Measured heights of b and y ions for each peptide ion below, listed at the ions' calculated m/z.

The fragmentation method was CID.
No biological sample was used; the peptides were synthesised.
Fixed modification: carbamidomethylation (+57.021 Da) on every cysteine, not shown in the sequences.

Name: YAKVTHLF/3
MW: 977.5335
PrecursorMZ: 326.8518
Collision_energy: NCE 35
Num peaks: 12
166.086 17 y1+
235.108 5 b2+
259.142 2 y4++
279.170 4 y2+
308.676 7 y5++
350.692 9 b6++
372.724 15 y6++
407.235 12 b7++
408.242 100 y7++
416.229 37 y3+
517.277 4 y4+
616.345 3 y5+

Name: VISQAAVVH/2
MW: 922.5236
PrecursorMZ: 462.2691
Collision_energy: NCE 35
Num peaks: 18
156.077 3 y1+
213.160 29 b2+
248.648 1 y5++
255.145 4 y2+
300.192 5 b3+
354.214 12 y3+
356.193 12 y7++
412.735 3 y8++
425.251 9 y4+
428.250 3 b4+
496.288 13 y5+
499.287 7 b5+
570.325 7 b6+
624.346 7 y6+
669.393 3 b7+
711.378 100 y7+
768.461 2 b8+
824.462 2 y8+

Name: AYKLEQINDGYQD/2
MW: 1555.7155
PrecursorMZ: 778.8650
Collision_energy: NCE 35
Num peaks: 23
262.103 13 y2+
363.203 5 b3+
425.167 4 y3+
476.287 13 b4+
482.188 6 y4+
597.215 14 y5+
605.329 44 b5+
648.317 8 b11++
661.815 8 y11++
711.258 77 y6+
712.346 64 b12++
733.388 41 b6+
743.346 6 y12++
824.342 37 y7+
846.472 100 b7+
952.401 38 y8+
960.515 25 b8+
1075.542 27 b9+
1081.443 12 y9+
1132.563 9 b10+
1194.527 25 y10+
1295.627 47 b11+
1322.622 4 y11+

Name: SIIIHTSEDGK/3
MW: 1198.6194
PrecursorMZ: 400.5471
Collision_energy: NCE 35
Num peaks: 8
201.123 8 b2+
204.134 2 y2+
314.207 1 b3+
387.175 4 y7++
443.717 10 y8++
498.753 2 b9++
500.259 100 y9++
556.801 1 y10++

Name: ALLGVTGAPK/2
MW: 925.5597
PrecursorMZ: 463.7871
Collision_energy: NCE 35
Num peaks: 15
185.128 34 b2+
244.166 16 y2+
298.213 25 b3+
315.203 6 y3+
355.234 9 b4+
372.224 100 y4+
428.269 3 y9++
454.302 28 b5+
473.272 33 y5+
555.350 9 b6+
572.340 14 y6+
612.372 5 b7+
629.362 84 y7+
683.409 15 b8+
742.446 90 y8+

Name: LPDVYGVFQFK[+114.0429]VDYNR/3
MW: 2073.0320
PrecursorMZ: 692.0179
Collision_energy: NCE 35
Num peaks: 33
211.144 3 b2+
226.616 1 y3++
284.130 3 y4++
289.162 4 y2+
326.171 6 b3+
425.239 6 b4+
452.225 19 y3+
454.733 11 y6++
528.267 20 y7++
567.252 40 y4+
588.303 10 b5+
592.296 6 y8++
645.324 5 b6+
666.321 100 y5+
704.867 3 b11++
715.365 4 y10++
743.875 14 y11++
744.393 36 b7+
754.401 1 b12++
811.914 6 b13++
825.407 53 y12++
874.941 8 y13++
891.461 10 b8+
893.446 6 b14++
908.458 18 y6+
932.455 15 y14++
950.467 8 b15++
980.981 23 y15++
1019.520 10 b9+
1055.527 14 y7+
1166.588 6 b10+
1183.585 4 y8+
1330.654 3 y9+

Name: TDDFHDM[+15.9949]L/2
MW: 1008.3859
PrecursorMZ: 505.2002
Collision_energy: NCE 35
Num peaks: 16
217.082 37 b2+
279.137 8 y2+
332.109 14 b3+
366.135 2 b6++
394.164 8 y3+
397.163 2 y6++
439.653 49 b7++
454.676 6 y7++
479.177 12 b4+
531.223 14 y4+
616.236 14 b5+
678.292 20 y5+
731.263 14 b6+
793.319 100 y6+
878.299 35 b7+
908.345 10 y7+

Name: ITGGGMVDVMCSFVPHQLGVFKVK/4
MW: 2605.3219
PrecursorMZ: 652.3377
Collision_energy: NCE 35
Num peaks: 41
215.139 4 b2+
261.176 1 y4++
374.276 4 y3+
384.901 1 y10+++
386.203 1 b5+
417.924 1 y11+++
459.792 2 y8++
466.947 1 y12+++
495.957 3 y13+++
517.244 5 b6+
521.345 4 y4+
528.322 2 y9++
549.301 20 y14+++
576.848 26 y10++
592.981 23 y15+++
616.312 8 b7+
620.413 8 y5+
626.382 24 y11++
664.346 2 y17+++
677.434 2 y6+
697.369 4 y18+++
699.916 21 y12++
731.339 11 b8+
741.049 2 y19+++
743.432 35 y13++
760.056 6 y20+++
779.063 4 y21+++
787.723 1 b22+++
790.519 2 y7+
798.071 100 y22+++
820.746 2 b23+++
823.448 66 y14++
830.408 22 b9+
831.753 34 y23+++
844.883 3 b16++
888.968 31 y15++
938.502 3 y16++
961.448 6 b10+
996.016 8 y17++
1043.500 1 b20++
1045.550 4 y18++

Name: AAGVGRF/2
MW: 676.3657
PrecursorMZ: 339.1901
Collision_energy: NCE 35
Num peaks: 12
143.081 35 b2+
166.086 5 y1+
200.103 5 b3+
268.153 7 y5++
299.171 29 b4+
303.672 4 y6++
322.187 2 y2+
379.209 54 y3+
478.277 5 y4+
512.294 5 b6+
535.299 100 y5+
606.336 3 y6+

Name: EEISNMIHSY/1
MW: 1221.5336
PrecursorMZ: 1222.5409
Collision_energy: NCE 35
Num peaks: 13
372.177 1 b3+
406.172 34 y3+
519.256 11 y4+
573.251 2 b5+
650.297 7 y5+
704.292 15 b6+
764.340 8 y6+
817.376 14 b7+
851.372 21 y7+
954.435 92 b8+
964.456 23 y8+
1041.467 100 b9+
1093.498 6 y9+